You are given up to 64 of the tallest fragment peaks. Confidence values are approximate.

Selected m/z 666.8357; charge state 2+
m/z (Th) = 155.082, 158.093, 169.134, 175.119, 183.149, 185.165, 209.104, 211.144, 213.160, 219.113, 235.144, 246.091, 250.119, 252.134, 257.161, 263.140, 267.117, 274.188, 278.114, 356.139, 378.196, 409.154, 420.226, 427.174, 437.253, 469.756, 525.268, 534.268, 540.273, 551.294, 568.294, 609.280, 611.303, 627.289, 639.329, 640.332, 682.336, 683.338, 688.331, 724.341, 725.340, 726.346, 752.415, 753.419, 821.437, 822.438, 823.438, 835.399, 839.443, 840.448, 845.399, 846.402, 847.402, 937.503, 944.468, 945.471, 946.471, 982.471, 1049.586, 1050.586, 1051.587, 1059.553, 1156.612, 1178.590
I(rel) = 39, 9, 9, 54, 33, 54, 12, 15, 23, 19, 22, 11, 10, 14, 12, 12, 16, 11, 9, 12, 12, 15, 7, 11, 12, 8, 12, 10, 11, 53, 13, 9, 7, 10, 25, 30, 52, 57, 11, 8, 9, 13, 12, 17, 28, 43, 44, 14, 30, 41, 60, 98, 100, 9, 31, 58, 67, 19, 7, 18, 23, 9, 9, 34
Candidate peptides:
#1 GPPVFFYFSGSK - good, 90%
Modified residues: none
Theoretical neutral mass: 1331.6550 Da
Precursor error: +1.4 ppm
Bonds covered: 7 of 11
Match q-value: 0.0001
Protein: Thioredoxin domain-containing protein 17 (101742990, A0A8R2R156)
Location: 54-65
Protein's organism: Bombyx mori
Observed mass: 1331.657 Da
Stretches of unproven order: G1-P2, S9-K12
Annotation: 155.082 is b2, 252.134 is b3, 378.196 is y4, 525.268 is y5, 688.331 is y6, 835.399 is y7, 982.471 is y8, 1178.590 is y10

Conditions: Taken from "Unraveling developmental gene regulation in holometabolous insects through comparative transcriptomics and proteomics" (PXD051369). Sample species: Bombyx mori. The sample: material: whole animal; time: egg, freshly laid (white); stage: egg. Digestion of the proteins employed trypsin. MS instrument: Orbitrap Exploris 480 | fragmentation: HCD.